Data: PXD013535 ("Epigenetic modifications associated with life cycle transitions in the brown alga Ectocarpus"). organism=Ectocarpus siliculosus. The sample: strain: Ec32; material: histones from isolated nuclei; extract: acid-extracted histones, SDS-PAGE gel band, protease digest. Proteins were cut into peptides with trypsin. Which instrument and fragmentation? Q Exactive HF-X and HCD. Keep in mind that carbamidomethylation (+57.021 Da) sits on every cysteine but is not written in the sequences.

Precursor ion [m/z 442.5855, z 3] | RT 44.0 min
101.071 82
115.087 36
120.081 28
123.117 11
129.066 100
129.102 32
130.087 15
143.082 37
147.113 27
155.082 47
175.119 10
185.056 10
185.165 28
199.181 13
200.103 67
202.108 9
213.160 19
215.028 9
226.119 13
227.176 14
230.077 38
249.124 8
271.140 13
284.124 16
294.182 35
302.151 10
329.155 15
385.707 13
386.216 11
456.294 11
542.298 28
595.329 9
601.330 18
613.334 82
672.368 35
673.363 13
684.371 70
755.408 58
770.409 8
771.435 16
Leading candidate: DNVLLVAGPDKGK
Probability: 90%
Calculated mass: 1324.7351 Da
Precursor mass error: -0.3 ppm
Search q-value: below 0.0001
Taxon: Ectocarpus siliculosus
Measured neutral mass: 1324.735 Da
Explained peaks:
- 129.10: y1-H2O
- 130.09: y1-NH3
- 147.11: y1
- 230.08: b2
- 601.33: y6
- 672.37: y7
- 771.44: y8